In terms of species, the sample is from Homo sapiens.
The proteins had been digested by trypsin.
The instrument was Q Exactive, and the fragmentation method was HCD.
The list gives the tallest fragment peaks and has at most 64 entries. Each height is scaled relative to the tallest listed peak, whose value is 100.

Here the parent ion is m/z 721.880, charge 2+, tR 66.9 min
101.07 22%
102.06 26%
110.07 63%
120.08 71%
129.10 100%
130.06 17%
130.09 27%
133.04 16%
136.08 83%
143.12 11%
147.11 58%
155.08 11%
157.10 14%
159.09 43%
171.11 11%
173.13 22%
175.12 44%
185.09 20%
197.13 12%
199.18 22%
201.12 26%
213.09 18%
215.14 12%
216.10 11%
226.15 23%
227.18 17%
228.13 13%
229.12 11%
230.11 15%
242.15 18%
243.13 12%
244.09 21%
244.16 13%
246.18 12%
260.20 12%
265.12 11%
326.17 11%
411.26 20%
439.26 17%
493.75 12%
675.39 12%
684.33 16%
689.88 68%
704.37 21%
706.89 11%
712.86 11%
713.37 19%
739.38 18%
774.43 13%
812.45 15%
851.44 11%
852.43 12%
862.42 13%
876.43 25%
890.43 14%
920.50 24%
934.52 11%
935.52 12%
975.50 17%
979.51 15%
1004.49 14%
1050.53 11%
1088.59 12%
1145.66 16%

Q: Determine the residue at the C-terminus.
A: It is lysine (K).

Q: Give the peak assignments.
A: 101.07 imm(Q), 110.07 imm(H), 120.08 imm(F), 129.10 y1-H2O, 130.09 y1-NH3, 147.11 y1, 185.09 a2, 213.09 b2, 246.18 y2, 326.17 b3, 411.26 a4, 439.26 b4, 689.88 prec-CH4SO(2+), 704.37 b6, 712.86 prec-H2O(2+), 713.37 prec-NH3(2+), 739.38 y6, 851.44 b7, 876.43 y7, 979.51 b8, 1004.49 y8, 1050.53 b9

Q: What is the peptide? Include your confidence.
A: [Gln->pyro-Glu]-QTLIQHFQAM[Oxidation]VK (confidence 99%)

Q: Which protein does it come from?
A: Amyloid beta precursor like protein 2 (APLP2, Q06481), residues 428 to 439.

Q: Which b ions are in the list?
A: b2, b3, b4, b6, b7, b8 and b9.